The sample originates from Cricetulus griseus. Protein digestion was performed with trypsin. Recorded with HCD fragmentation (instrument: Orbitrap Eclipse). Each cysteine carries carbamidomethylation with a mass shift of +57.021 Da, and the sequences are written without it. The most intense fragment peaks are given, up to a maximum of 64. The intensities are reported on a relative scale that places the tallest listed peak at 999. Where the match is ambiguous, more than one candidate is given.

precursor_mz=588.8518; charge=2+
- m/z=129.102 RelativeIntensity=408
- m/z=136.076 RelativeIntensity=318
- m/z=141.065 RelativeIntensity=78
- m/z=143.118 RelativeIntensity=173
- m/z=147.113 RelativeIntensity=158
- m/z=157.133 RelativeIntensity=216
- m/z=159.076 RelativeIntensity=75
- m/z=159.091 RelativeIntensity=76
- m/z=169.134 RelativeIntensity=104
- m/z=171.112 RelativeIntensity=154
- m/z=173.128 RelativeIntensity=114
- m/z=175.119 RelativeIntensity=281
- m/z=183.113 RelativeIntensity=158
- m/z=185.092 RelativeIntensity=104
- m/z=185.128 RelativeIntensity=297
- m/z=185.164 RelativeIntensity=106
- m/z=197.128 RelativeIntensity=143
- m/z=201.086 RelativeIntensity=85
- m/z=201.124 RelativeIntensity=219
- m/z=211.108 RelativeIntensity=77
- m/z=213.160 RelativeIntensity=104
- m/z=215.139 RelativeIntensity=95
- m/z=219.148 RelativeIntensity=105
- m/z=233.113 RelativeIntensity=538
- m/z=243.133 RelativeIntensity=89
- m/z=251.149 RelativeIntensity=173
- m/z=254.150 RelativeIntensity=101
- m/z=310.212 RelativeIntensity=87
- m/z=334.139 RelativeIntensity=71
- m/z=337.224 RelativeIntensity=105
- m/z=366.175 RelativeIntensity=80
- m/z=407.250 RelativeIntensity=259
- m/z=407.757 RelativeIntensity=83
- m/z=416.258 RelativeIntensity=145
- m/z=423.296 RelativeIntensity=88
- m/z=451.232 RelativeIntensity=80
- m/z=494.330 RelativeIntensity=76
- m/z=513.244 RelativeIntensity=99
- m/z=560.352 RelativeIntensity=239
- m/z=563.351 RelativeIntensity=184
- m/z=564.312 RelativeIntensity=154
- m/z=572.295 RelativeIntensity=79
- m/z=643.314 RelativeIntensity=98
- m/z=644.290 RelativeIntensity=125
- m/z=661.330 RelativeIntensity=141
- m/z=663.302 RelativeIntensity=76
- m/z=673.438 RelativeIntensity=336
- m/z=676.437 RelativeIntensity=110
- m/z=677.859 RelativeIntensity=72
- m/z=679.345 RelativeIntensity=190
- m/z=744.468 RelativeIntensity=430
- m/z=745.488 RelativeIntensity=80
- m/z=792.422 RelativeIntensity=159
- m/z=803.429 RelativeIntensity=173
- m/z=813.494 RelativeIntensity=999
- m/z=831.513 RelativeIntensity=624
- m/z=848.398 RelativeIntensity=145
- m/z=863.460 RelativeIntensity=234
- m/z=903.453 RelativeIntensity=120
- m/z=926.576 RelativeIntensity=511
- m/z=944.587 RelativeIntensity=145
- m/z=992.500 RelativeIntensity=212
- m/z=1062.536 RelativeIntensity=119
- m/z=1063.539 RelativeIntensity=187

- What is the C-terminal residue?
  Residue: aspartate (D).

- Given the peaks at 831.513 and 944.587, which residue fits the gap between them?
  Spacing 113.074 -> leucine or isoleucine (L/I), residue mass 113.084.

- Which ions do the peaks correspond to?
  233.113 y2
251.149 b2
310.212 internal PVI
337.224 b6^2+
407.250 b8-18^2+
416.258 b8^2+
423.296 internal PVIL
494.330 internal PVILA
560.352 b5
673.438 b6
744.468 b7
813.494 b8-18
831.513 b8
926.576 b9-18
944.587 b9

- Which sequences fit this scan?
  {"LHPVILASIVD": "almost certain"}

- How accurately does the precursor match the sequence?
  Theoretical m/z 588.8530; mass error -2.0 ppm.

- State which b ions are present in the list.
  b2, b5, b6, b7, b8 and b9.

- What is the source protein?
  Eukaryotic translation initiation factor 3 subunit F (Eif3f, A0A8C2LP68), residues 99 to 109.